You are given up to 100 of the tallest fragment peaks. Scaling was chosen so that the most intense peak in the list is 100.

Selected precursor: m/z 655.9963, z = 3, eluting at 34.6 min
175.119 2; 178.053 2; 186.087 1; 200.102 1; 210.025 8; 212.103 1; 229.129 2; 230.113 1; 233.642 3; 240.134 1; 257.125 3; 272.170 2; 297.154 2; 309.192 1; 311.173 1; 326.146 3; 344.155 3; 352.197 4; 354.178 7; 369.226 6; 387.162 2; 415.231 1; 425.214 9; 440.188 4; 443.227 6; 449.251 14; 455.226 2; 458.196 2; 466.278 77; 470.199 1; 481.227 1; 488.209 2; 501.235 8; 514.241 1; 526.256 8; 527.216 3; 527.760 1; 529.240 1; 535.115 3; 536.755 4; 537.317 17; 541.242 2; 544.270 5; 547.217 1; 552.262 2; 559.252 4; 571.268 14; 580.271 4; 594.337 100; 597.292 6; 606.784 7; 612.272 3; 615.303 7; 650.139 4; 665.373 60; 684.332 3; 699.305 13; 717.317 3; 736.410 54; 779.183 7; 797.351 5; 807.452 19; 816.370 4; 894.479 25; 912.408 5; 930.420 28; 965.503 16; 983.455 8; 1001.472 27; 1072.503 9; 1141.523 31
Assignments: 175.119 = y1, 272.170 = y2, 369.226 = y3, 466.278 = y4, 233.642 = y4++, 537.317 = y5, 594.337 = y6, 665.373 = y7, 736.410 = y8, 807.452 = y9, 894.479 = y10, 965.503 = y11, 186.087 = b3, 257.125 = b4, 344.155 = b5, 443.227 = b6, 544.270 = b7, 615.303 = b8, 816.370 = b11, 930.420 = b13, 1001.472 = b14, 1072.503 = b15, 352.197 = y3-NH3, 449.251 = y4-NH3, 326.146 = b5-H2O, 425.214 = b6-H2O, 526.256 = b7-H2O, 597.292 = b8-H2O, 684.332 = b9-H2O, 912.408 = b13-H2O, 983.455 = b14-H2O, 1141.523 = b16-H2O, 229.129 = a4, 415.231 = a6, 200.102 = internal GAA, 212.103 = internal AAS-H2O, 230.113 = internal AAS, 297.154 = internal AGAP
Peptide call: AGGASVTASGGGGAASAAAGAPPPR
Match probability: 0.99
Other contenders: nothing close
Modifications: none | Mass error: +0.3 ppm | Share of listed intensity explained: 82% | Protein: Alpha-1,3/1,6-mannosyltransferase ALG2 (CHLRE_02g095147v5, A0A2K3E1V4)

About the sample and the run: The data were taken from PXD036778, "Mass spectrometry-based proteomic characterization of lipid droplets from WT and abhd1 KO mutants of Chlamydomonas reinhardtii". The material is from Chlamydomonas reinhardtii. Experimental condition: material: isolated lipid droplets; treatment: nitrogen starvation; genotype: abhd1-2 knockout. Digestion of the proteins employed trypsin. Acquisition was done on Q Exactive HF.